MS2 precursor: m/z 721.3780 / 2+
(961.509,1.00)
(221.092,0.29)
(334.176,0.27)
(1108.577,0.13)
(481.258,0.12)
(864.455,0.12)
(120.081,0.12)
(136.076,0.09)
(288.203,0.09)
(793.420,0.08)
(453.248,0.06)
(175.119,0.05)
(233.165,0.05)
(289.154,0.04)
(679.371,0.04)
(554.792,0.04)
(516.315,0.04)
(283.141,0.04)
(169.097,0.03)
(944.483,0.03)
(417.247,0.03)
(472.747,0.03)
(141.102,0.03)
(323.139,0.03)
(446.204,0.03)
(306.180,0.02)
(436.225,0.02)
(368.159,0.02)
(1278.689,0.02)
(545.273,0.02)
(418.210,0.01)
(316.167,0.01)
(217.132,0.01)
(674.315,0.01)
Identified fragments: imm F 120.08, imm Y 136.08, internal PA-CO 141.10, internal PA 169.10, y_1 175.12, b_2 221.09, internal PAN 283.14, y_2 288.20, a_3 306.18, b_3-H2O 316.17, b_3 334.18, y_3 417.25, internal PANY 446.20, y_8-NH3++ 472.75, y_8++ 481.26, y_4 516.32, internal PANYV 545.27, y_9++ 554.79, internal PANYVE 674.32, y_5 679.37, y_6 793.42, y_7 864.46, y_8-NH3 944.48, y_8 961.51, y_9 1108.58, y_11 1278.69
Peptide: YGLFPANYVELR - 99%
Modified residues: none; Molecular formula: C69H100N16O18; Theoretical neutral mass: 1440.7402 Da; Precursor error: +0.9 ppm; Cleavages seen: 11 of 11; Observed mass: 1440.741 Da; Order not fixed by the main ion series: none

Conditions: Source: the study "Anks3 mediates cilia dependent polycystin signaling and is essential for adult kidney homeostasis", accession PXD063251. Source organism: Mus musculus. Recorded for this sample: strain: Pkd1 flox/flox; Pax8rtTA; TetOCre; material: primary kidney cell culture; extract: anti-Anks3 immunoprecipitate, 75 kDa gel band. Protein digestion was performed with trypsin. Instrument of acquisition: Q Exactive Plus.